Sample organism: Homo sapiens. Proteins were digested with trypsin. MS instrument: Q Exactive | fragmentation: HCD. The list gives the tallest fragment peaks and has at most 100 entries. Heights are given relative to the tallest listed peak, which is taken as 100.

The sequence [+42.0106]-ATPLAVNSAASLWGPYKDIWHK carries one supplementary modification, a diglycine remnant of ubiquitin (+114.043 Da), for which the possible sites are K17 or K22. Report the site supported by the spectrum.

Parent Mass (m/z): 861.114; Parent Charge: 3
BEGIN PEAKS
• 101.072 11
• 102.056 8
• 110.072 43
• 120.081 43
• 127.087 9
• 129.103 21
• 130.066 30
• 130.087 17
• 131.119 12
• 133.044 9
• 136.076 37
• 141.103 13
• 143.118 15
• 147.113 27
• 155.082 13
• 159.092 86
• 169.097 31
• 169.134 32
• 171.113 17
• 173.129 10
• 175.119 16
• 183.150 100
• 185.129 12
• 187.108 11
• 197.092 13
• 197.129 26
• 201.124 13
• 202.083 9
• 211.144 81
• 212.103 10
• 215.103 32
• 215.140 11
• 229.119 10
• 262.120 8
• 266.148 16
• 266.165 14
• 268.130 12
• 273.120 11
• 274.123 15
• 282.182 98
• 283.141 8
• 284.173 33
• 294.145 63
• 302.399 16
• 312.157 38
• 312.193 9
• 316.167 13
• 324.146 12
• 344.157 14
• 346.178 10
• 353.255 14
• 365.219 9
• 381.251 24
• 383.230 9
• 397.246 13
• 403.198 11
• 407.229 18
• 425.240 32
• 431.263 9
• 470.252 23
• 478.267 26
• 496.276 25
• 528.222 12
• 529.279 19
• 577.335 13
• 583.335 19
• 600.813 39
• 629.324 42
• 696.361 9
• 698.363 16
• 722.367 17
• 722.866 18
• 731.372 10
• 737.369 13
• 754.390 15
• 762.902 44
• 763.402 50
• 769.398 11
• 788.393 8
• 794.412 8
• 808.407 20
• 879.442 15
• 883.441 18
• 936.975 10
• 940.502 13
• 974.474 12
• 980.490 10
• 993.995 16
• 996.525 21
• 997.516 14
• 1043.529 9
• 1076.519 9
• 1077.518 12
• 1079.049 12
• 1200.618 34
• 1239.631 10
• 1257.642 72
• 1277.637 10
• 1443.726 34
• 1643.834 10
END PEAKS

Supporting ion data: y1+ at 147.113, y2+ at 284.173 and y3+ at 470.252. Fit: K17, not K22. Assigned site K17: [+42.0106]-ATPLAVNSAASLWGPYK[+114.0429]DIWHK.

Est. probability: 0.99
Fragment annotation:
- y1+, 147.113
- y2+, 284.173
- y3+, 470.252
- y4+, 583.335
- y5+, 698.363
- y6+, 940.502
- y8+, 1200.618
- y8++, 600.813
- y9+, 1257.642
- y9++, 629.324
- y10+, 1443.726
- y10++, 722.367
- y12+, 1643.834
- y15++, 936.975
- y16++, 993.995
- y17++, 1043.529
- y18++, 1079.049
- b2+, 215.103
- b3+, 312.157
- b4+, 425.240
- b5+, 496.276
- y1-H2O+, 129.103
- y1-NH3+, 130.087
- y9-H2O+, 1239.631
- b2-H2O+, 197.092
- b3-H2O+, 294.145
- b4-H2O+, 407.229
- b5-H2O+, 478.267
- b6-H2O+, 577.335
- a2+, 187.108
- a4+, 397.246
- int GP-CO, 127.087
- int AV-CO, 143.118
- int GP, 155.082
- int AV, 171.113
- int SL-CO, 173.129
- int PL-CO, 183.150
- int LA, 185.129
- int SL, 201.124
- int NS, 202.083
- int PL, 211.144
- int DI, 229.119
- int NSA, 273.120
- int PLA, 282.182
- int TPL, 312.193
- int WH, 324.146
- int NSAA, 344.157
- int PLAV, 381.251
- int TPLA, 383.230
- int PYK[+114.0429]DI, 731.372
- imm H, 110.072
- imm Y, 136.076
- imm W, 159.092
- y10++ M+1, 722.866